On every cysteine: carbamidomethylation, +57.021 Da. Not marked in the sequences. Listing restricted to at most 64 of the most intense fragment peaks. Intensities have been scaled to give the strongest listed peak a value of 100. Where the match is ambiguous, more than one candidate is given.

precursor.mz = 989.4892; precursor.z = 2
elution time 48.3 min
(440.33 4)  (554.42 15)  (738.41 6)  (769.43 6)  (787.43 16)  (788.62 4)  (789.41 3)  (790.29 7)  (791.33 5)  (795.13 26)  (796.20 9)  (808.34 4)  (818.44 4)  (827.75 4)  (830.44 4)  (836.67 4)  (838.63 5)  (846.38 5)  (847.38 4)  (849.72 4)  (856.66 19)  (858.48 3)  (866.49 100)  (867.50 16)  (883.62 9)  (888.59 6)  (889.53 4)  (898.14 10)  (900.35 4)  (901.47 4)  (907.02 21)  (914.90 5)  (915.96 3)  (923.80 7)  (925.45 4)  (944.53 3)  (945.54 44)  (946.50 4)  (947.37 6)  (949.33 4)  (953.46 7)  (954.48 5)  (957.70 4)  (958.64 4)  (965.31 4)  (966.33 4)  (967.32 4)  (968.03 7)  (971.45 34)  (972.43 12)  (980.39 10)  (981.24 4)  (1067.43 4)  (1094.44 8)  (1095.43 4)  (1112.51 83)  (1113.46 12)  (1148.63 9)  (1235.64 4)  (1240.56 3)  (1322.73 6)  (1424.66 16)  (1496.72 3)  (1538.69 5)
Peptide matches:
  RGILNPSQPGQSSSSSQTF (prob. 99%)
Mods: none
Calculated mass: 1976.9552 Da
Precursor mass error: +4.4 ppm
Source protein: Corneodesmosin (CDSN, Q15517)
Protein positions: 184-202
Species: Homo sapiens
Measured neutral mass: 1976.964 Da
Order not shown by the fragments: R1-L4, P6-S7, P9-Q11, S16-Q17
Assigned peaks: 440.33 b4+ | 554.42 b5+ | 738.41 b7+ | 830.44 y8+ | 838.63 a8+ | 856.66 b17++ | 866.49 b8+ | 867.50 b8+ iso1 | 898.14 b18-H2O++ | 907.02 b18++ | 945.54 b9-H2O+ | 980.39 parent-H2O++ | 1094.44 y11-H2O+ | 1112.51 y11+ | 1113.46 y11+ iso1 | 1148.63 b11+ | 1235.64 b12+ | 1240.56 y12+ | 1322.73 b13+ | 1424.66 y14+ | 1496.72 b15+ | 1538.69 y15+

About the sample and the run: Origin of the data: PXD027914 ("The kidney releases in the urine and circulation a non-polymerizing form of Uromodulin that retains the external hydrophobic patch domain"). Sample: Homo sapiens. Recorded for this sample: method: Orbitrap Fusion Lumos, chymotrypsin digest, CID. The protease here was chymotrypsin. The spectra were recorded with CID fragmentation. Fragment m/z values are accurate only to about 0.5.